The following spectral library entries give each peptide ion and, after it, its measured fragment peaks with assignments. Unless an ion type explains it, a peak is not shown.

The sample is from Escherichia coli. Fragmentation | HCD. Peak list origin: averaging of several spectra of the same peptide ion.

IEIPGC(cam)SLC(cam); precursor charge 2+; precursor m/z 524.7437
#1 133.043;0.372 immonium C(cam)
#2 179.049;1.000 y1
#3 215.139;0.495 a2
#4 243.134;0.915 b2
#5 292.132;0.116 y2
#6 315.112;0.333 internal PGC(cam)
#7 356.219;0.055 b3
#8 402.144;0.172 internal PGC(cam)S
#9 693.270;0.200 y6
#10 757.357;0.029 b7
How sure: 0.99